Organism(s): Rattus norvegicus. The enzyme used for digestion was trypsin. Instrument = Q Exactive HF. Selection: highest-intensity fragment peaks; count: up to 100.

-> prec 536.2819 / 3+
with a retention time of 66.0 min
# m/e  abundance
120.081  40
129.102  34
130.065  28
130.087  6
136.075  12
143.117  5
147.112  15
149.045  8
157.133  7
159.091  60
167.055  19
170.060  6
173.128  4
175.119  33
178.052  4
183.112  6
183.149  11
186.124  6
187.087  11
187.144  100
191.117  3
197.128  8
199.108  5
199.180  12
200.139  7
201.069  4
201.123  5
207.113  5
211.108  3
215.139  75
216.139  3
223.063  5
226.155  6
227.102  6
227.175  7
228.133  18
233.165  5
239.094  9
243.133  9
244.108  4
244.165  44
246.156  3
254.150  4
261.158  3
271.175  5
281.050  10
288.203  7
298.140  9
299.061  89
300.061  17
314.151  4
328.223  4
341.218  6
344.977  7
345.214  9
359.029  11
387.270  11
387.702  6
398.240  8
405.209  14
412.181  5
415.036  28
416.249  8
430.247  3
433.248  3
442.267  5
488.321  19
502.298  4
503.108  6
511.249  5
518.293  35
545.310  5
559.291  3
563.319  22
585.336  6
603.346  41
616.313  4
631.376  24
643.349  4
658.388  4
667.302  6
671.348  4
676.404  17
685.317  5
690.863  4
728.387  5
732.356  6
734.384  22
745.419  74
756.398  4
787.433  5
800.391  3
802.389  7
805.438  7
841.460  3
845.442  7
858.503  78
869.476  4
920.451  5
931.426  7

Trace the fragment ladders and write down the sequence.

The uncharged mass of the precursor at m/z 536.2819 (3+) is 1605.824 Da.

y series from the C-terminal end, starting value H2O + H+ (19.018):
y1 147.112: +128.094 = K
y2 244.165: +97.053 = P
y3 345.214: +101.049 = T
y4 416.249: +71.035 = A
y5 563.319: +147.070 = F
y6 676.404: +113.085 = L/I
y7 805.438: +129.034 = E
MH+ exceeds the last y ion by 801.39, corresponding to a gap that this step does not resolve

b ions in order from the N-terminus, measured from a proton (1.007):
b ion 430.247: +429.240 = a gap that this step does not resolve
b ion 559.291: +129.044 = E
b ion 616.313: +57.022 = G
b ion 802.389: +186.076 = W
b ion 931.426: +129.037 = E

Reading, N- to C-terminus: {429.240}EGWELFATPK (unresolved stretches are given as masses). I and L are not distinguished.

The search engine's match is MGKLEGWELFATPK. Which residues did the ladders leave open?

Gap 429.240 -> MGKL (429.241)
Whole peptide: calculated 1605.823 Da, measured 1605.824.

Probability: 0.99
Marked peaks: 120.081 immonium F, 129.102 y1-H2O, 130.087 y1-NH3, 147.112 y1, 159.091 immonium W, 207.113 b4-NH3++, 226.155 y2-H2O, 244.165 y2, 345.214 y3, 398.240 y4-H2O, 416.249 y4, 430.247 b4, 545.310 y5-H2O, 559.291 b5, 563.319 y5, 616.313 b6, 658.388 y6-H2O, 676.404 y6, 787.433 y7-H2O, 802.389 b7, 805.438 y7, 931.426 b8